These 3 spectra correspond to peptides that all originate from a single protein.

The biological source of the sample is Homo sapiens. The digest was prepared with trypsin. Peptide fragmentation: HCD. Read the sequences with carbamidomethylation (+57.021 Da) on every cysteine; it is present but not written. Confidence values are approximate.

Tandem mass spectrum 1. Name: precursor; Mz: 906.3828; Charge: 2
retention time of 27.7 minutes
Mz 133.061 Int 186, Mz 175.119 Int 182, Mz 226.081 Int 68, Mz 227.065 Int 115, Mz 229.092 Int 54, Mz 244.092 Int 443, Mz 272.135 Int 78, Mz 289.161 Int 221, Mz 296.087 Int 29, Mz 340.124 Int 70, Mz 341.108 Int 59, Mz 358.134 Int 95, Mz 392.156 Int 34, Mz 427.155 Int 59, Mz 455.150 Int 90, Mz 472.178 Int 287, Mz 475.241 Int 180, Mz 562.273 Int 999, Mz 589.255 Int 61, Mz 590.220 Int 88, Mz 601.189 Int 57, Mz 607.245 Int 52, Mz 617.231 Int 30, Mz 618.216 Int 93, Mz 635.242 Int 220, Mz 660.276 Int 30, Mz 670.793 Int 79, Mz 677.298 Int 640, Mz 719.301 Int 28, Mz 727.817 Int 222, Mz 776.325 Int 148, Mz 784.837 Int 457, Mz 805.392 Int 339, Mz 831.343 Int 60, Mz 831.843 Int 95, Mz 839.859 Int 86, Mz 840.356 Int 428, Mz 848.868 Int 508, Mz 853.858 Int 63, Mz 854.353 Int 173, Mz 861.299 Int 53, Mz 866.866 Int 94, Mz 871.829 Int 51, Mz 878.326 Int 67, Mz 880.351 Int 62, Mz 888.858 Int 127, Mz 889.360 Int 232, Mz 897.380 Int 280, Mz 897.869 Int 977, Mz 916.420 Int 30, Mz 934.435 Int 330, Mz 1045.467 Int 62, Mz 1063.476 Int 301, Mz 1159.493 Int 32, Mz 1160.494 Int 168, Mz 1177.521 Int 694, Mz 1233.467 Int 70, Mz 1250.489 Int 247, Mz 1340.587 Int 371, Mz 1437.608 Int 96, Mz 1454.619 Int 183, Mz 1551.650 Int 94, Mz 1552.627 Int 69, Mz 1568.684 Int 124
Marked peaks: 175.119 -> y1, 289.161 -> y2, 475.241 -> y3, 562.273 -> y4, 677.298 -> y5, 805.392 -> y6, 934.435 -> y7, 1063.476 -> y8, 1177.521 -> y9, 1340.587 -> y10, 670.793 -> y10++, 1454.619 -> y11, 727.817 -> y11++, 784.837 -> y12++, 848.868 -> y13++, 244.092 -> b2, 358.134 -> b3, 472.178 -> b4, 635.242 -> b5, 878.326 -> b7, 1250.489 -> b10, 272.135 -> y2-NH3, 660.276 -> y5-NH3, 916.420 -> y7-H2O, 1045.467 -> y8-H2O, 1160.494 -> y9-NH3, 1437.608 -> y11-NH3, 719.301 -> y11-NH3++, 1551.650 -> y12-NH3, 776.325 -> y12-NH3++, 839.859 -> y13-H2O++, 840.356 -> y13-NH3++, 226.081 -> b2-H2O, 227.065 -> b2-NH3, 340.124 -> b3-H2O, 341.108 -> b3-NH3, 455.150 -> b4-NH3, 617.231 -> b5-H2O, 618.216 -> b5-NH3, 861.299 -> b7-NH3, 1233.467 -> b10-NH3, 607.245 -> a5, 897.380 -> parent-H2O++, 897.869 -> parent-NH3++, 229.092 -> internal NN, 392.156 -> internal NNY
Proposed sequence: DQNNYNEEKDSWNR
Conf.: near certain

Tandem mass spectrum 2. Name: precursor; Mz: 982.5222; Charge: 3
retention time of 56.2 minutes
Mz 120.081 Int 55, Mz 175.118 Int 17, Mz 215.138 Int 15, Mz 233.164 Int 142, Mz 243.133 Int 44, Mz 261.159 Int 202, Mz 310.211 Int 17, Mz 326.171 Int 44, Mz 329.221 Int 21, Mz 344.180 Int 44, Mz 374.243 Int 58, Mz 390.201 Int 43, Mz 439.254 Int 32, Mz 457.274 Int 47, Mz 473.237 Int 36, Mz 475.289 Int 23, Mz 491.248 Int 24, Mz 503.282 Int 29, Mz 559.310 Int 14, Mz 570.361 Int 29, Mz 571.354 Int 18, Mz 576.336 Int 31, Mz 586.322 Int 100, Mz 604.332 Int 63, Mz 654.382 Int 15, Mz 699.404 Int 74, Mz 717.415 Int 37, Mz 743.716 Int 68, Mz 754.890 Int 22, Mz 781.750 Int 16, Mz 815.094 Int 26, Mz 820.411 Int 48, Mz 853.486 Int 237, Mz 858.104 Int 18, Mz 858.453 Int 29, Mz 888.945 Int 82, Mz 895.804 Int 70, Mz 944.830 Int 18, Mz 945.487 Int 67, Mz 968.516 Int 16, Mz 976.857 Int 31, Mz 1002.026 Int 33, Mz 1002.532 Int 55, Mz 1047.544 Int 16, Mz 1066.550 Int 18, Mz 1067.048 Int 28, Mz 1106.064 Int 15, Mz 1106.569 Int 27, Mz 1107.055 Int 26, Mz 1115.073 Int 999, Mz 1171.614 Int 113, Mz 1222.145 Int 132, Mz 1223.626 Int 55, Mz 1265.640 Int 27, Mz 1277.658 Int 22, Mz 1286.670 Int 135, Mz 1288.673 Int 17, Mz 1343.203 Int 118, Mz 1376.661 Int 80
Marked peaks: 175.118 -> y1, 699.404 -> y7, 853.486 -> y9, 968.516 -> y10, 1265.640 -> y13, 754.890 -> y15++, 820.411 -> y16++, 888.945 -> y17++, 945.487 -> y18++, 1002.026 -> y19++, 1066.550 -> y20++, 1115.073 -> y21++, 1171.614 -> y22++, 1222.145 -> y23++, 1286.670 -> y24++, 858.104 -> y24+++, 1343.203 -> y25++, 895.804 -> y25+++, 944.830 -> y26+++, 261.159 -> b2, 374.243 -> b3, 503.282 -> b4, 604.332 -> b5, 717.415 -> b6, 1106.064 -> y21-H2O++, 1106.569 -> y21-NH3++, 1277.658 -> y24-H2O++, 586.322 -> b5-H2O, 1067.048 -> b19-NH3++, 233.164 -> a2, 475.289 -> a4, 576.336 -> a5, 976.857 -> parent-NH3+++, 215.138 -> internal TL, 243.133 -> internal LE, 326.171 -> internal LET-H2O, 344.180 -> internal LET, 390.201 -> internal FLE, 491.248 -> internal FLET, 120.081 -> imm F, 1002.532 -> y19++ iso1
Proposed sequence: LFLETLPELLHMSRPAEDGPSPGALVR
Conf.: near certain

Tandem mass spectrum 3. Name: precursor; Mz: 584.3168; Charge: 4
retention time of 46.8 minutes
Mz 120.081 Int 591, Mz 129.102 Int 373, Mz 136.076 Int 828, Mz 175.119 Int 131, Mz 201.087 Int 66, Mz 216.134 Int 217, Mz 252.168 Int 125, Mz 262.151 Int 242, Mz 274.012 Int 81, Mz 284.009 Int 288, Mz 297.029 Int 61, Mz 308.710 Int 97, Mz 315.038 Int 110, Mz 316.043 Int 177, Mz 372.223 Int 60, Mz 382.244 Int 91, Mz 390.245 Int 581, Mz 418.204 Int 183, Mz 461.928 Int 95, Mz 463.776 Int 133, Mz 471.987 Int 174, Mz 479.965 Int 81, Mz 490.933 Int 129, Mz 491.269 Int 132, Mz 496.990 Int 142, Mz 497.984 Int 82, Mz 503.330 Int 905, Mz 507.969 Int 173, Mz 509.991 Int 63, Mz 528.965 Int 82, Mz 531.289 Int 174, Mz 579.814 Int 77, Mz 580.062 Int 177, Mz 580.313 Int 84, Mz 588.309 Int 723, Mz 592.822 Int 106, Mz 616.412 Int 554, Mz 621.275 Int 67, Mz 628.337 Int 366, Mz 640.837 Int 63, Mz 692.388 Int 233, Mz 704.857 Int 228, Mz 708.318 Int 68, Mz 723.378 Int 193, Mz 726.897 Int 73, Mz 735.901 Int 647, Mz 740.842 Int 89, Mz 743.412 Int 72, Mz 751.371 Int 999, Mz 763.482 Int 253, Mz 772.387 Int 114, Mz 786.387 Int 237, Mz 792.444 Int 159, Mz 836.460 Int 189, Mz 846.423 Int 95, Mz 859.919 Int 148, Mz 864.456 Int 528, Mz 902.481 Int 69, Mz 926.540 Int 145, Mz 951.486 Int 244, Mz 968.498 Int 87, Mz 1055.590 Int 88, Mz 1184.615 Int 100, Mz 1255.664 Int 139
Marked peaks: 175.119 -> y1, 262.151 -> y2, 390.245 -> y3, 503.330 -> y4, 252.168 -> y4++, 616.412 -> y5, 308.710 -> y5++, 763.482 -> y6, 382.244 -> y6++, 926.540 -> y7, 463.776 -> y7++, 1055.590 -> y8, 592.822 -> y9++, 1255.664 -> y10, 628.337 -> y10++, 692.388 -> y11++, 461.928 -> y11+++, 735.901 -> y12++, 490.933 -> y12+++, 792.444 -> y13++, 902.481 -> y15++, 418.204 -> b4, 531.289 -> b5, 588.309 -> b6, 751.371 -> b7, 864.456 -> b8, 951.486 -> b9, 704.857 -> b13++, 786.387 -> b14++, 859.919 -> b15++, 726.897 -> y12-H2O++, 723.378 -> a7, 836.460 -> a8, 579.814 -> parent-H2O++++, 580.062 -> parent-NH3++++, 201.087 -> internal AE, 216.134 -> internal SK, 120.081 -> imm F, 136.076 -> imm Y, 491.269 -> y12+++ iso1, 580.313 -> parent-NH3++++ iso1
Proposed sequence: RSSSLGYISKAEEYFLLKSR
Conf.: near certain

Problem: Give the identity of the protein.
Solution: Acetylcholine receptor subunit delta (CHRND, Q07001).

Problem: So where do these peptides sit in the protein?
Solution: LFLETLPELLHMSRPAEDGPSPGALVR (350-376), RSSSLGYISKAEEYFLLKSR (377-396), DQNNYNEEKDSWNR (451-464).

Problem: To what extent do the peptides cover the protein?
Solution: 61 of 517 residues; coverage 12%.